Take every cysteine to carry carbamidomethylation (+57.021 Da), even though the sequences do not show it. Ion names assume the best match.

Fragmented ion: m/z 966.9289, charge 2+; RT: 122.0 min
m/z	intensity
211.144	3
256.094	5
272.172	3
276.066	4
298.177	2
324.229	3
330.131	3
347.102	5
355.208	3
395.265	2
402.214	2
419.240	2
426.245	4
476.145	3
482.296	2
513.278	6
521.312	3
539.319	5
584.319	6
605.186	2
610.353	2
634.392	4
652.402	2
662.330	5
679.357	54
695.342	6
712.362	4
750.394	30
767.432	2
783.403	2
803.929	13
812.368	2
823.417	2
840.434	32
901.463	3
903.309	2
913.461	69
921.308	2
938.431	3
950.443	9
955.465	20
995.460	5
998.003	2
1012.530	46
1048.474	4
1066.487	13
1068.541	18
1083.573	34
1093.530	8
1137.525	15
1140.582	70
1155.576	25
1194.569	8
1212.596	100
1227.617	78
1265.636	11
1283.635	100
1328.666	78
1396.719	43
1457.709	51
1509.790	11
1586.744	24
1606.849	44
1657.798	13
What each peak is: y2 at 272.172; b2 at 276.066; int AEE at 330.131; b3 at 347.102; y3-NH3 at 402.214; y3 at 419.240; b4 at 476.145; b5 at 605.186; y5-NH3 at 662.330; y5 at 679.357; y6 at 750.394; b9-H2O at 903.309; y7 at 913.461; y8 at 1012.530; y9 at 1083.573; y10 at 1140.582; y11 at 1227.617; y12 at 1328.666; y13 at 1457.709; y14 at 1586.744; y15 at 1657.798
Best candidate: DCAEETSGAVYAPYFPR
ID confidence: 0.99
Modified residues: only the fixed ones | Calculated mass: 1931.8360 Da | Precursor error: +3.8 ppm | Backbone bonds with an ion: 13 of 16 | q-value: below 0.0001 | Observed mass: 1931.843 Da

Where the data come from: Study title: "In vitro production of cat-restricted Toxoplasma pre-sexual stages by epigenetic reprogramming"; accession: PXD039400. Species listed for the study: Homo sapiens and Toxoplasma gondii RH. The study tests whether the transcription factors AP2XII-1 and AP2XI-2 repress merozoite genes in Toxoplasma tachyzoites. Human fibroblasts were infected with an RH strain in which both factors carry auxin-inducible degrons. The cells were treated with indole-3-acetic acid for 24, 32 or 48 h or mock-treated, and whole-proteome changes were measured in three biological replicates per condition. Experimental condition: strain: RH AP2XII-1 mAID / AP2XI-2 mAID; material: infected human foreskin fibroblast cells; genotype: AP2XII-1 and AP2XI-2 conditional double knockdown (auxin-inducible degron); treatment: indole-3-acetic acid (AP2 depletion); time: 48 h; medium: DMEM with 10% fetal bovine serum. Cleaved with trypsin. Source instrument: Q Exactive HF.